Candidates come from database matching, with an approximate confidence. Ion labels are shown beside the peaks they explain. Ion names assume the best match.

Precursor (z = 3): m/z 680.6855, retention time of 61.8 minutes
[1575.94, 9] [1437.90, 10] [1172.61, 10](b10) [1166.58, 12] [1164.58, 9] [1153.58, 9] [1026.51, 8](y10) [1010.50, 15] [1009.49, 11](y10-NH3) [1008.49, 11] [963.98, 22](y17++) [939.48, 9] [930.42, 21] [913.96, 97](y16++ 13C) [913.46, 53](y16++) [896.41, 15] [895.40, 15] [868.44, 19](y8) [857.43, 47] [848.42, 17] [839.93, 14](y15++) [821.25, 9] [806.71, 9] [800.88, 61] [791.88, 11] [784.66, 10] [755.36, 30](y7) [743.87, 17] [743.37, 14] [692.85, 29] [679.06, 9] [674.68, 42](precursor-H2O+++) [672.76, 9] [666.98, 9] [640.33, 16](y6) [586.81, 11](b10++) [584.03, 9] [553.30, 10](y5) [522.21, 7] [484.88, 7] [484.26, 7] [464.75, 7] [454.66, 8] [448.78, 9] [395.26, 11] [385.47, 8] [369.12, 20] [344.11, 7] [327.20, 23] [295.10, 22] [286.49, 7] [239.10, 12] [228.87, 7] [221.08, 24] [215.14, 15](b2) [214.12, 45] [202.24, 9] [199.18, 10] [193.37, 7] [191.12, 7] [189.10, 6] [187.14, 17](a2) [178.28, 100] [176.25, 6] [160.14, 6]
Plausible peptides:
1) LTFFRVYSGTLDSGSYVK (90%)
Mods: none; Elemental formula: C95H142N22O28; Monoisotopic mass: 2039.0364 Da; Precursor error: -0.8 ppm; Explained intensity: 33%; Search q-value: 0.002; Source protein: Elongation factor G (fusA, P80868); Position in protein: 324-341; Neutral mass: 2039.035 Da

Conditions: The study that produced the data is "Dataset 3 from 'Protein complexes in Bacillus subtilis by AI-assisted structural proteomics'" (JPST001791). Organism(s): Bacillus subtilis subsp. subtilis str. 168. Conditions of this sample: strain: 168; material: cells, soluble proteome; treatment: in-cell crosslinking with DSSO; extract: crosslinked peptides enriched by cation exchange and size exclusion chromatography. Proteins were subjected to digestion with trypsin. Instrument used: Orbitrap Fusion Lumos.